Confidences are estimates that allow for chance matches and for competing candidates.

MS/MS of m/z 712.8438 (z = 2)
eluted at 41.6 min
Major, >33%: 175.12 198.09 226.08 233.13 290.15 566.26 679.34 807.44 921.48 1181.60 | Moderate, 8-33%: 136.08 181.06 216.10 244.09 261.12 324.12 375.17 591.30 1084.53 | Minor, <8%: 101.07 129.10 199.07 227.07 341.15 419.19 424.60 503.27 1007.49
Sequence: QDPYNKLFEDR, probability 99%
Elemental formula: C63H93N17O21
Calculated mass: 1423.6732 Da
Precursor error: -0.1 ppm
Matched intensity: 90%
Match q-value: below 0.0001
Fragment matches:
- y9, 1181.60
- y1, 175.12
- y5, 679.34
- b2-H2O, 226.08
- y4, 566.26
- y7, 921.48
- y2, 290.15
- int. PY-CO, 233.13
- y6, 807.44
- b2, 244.09
- int. PY, 261.12
- b3-NH3, 324.12
- Imm-Y, 136.08
- y8, 1084.53
- int. PYN, 375.17
- y9²⁺, 591.30
- a2, 216.10
- b2-NH3, 227.07
- y3, 419.19
- b3, 341.15
- a1, 101.07

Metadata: This one is from Microbacterium sp. For digestion, trypsin was used. Run on Q Exactive HF.